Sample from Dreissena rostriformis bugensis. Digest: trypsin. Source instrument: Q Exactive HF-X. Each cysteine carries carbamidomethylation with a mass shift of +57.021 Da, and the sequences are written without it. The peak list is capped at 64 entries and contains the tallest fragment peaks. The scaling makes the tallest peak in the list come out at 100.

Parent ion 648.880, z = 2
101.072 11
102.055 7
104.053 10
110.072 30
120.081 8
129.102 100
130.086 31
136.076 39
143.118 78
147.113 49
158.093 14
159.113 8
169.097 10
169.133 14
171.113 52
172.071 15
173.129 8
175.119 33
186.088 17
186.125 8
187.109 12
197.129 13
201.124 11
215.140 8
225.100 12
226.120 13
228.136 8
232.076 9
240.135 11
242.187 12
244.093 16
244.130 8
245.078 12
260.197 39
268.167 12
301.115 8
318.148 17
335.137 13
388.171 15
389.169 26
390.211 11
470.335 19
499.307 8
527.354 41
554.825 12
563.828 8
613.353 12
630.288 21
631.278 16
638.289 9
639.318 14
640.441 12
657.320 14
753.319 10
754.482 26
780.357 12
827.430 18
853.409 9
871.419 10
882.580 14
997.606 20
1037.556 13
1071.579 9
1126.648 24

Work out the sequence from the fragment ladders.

With m/z 648.880 and charge 2+, the precursor has a neutral mass of 1295.745 Da.

The y series is read from the C-terminus and starts from water plus a proton (19.018):
y1 147.113: +128.095 = K
y2 260.197: +113.084 = L/I
y4 470.335: +210.138 = a gap, perhaps L/I + P
y5 527.354: +57.019 = G
y6 640.441: +113.087 = L/I
y7 754.482: +114.041 = N
y8 882.580: +128.098 = K
y9 997.606: +115.026 = D
y10 1126.648: +129.042 = E
The whole peptide (MH+) lies 170.10 above the last y ion, matching a gap, perhaps A + V, or G + L/I

With a proton (1.007) as the starting point, the b ladder from the N-terminus reads:
b2 171.113: +170.106 = a gap, perhaps A + V, or G + L/I
b 657.320: +486.207 = an unread stretch
b 827.430: +170.110 = a gap, perhaps A + V, or G + L/I
b 1037.556: +210.126 = a gap, perhaps L/I + P
Last b ion to whole peptide (MH+, less water): 241.19 = a gap, perhaps K + L/I

These steps get as far as <170.106>EDKNLG<210.126>LK, leaving the gaps open. L is written for L/I.

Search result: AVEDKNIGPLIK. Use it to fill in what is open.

The gap of 170.106 is AV, calculated 170.106.
The gap of 210.126 is PL, calculated 210.137.
The peptide's calculated mass is 1295.745 Da.

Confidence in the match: 99%
Peaks accounted for: 102.06 is immonium E, 129.10 is y_1-H2O, 130.09 is y_1-NH3, 143.12 is a_2, 147.11 is y_1, 171.11 is b_2, 228.14 is int NI, 242.19 is y_2-H2O, 244.13 is int DK, 245.08 is int ED, 260.20 is y_2, 268.17 is int IGP, 470.34 is y_4, 499.31 is y_9²⁺, 527.35 is y_5, 554.83 is y_10-H2O²⁺, 563.83 is y_10²⁺, 639.32 is b_6-H2O, 640.44 is y_6, 657.32 is b_6, 754.48 is y_7, 827.43 is b_8, 882.58 is y_8, 997.61 is y_9, 1037.56 is b_10, 1126.65 is y_10